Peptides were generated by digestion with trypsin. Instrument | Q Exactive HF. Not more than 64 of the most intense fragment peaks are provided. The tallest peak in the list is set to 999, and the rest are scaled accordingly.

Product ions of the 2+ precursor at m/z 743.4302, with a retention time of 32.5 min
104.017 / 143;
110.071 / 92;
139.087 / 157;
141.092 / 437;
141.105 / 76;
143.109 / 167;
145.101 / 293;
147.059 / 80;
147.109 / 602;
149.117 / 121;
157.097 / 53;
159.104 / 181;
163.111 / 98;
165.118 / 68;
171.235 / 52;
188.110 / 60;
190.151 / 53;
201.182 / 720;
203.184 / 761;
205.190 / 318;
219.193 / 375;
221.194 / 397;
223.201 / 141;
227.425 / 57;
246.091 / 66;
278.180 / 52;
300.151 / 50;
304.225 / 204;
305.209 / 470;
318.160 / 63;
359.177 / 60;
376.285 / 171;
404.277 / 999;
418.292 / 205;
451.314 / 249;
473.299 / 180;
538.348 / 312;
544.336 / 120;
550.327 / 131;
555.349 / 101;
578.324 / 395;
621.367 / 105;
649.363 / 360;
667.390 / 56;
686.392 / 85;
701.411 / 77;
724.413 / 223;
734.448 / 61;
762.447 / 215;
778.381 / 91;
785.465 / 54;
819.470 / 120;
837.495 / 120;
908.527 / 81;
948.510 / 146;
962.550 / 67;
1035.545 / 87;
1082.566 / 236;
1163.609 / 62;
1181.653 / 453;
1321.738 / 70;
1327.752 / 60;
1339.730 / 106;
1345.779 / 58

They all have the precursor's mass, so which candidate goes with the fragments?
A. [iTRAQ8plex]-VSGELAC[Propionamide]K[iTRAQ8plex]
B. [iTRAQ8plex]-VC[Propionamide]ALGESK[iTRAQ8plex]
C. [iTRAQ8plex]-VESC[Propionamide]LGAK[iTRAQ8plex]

[iTRAQ8plex]-VC[Propionamide]ALGESK[iTRAQ8plex], candidate B. b and y ions matched in the spectrum: 4 for A, 14 for B and 4 for C.

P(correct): 0.90
Interpreted peaks: a1 (376.285); b1 (404.277); y1 (451.314); y2 (538.348); a2 (550.327); b2 (578.324); a3 (621.367); b3 (649.363); y3 (667.390); y4 (724.413); a4 (734.448); b4 (762.447); b5 (819.470); y5 (837.495); y6 (908.527); b6 (948.510); b7 (1035.545); y7 (1082.566)